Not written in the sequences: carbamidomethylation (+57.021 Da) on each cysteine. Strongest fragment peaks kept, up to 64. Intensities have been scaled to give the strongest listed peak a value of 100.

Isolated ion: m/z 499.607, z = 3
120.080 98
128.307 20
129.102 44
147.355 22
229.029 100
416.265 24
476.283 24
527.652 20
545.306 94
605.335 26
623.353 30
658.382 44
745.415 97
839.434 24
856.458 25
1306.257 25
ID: KTVFFESLERQL 0.99
Intensity explained: 68%; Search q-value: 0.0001; From protein: Ubiquitin-like modifier-activating enzyme 6 (UBA6, A0AVT1); Organism: Homo sapiens; Order taken from the database: K1-F4, R10-L12
Peak assignments: 416.265 (y3); 545.306 (y4); 658.382 (y5); 745.415 (y6); 476.283 (b4); 623.353 (b5); 839.434 (b7); 856.458 (y7-H2O); 605.335 (b5-H2O); 120.080 (immonium F)

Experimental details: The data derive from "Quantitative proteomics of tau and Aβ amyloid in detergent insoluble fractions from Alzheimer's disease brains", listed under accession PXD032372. Sample from Homo sapiens. Conditions of this sample: material: frontal cortex; clinical group: Alzheimer's disease. enzyme=Lys-N. Fragmentation by HCD; spectra measured on Orbitrap Eclipse.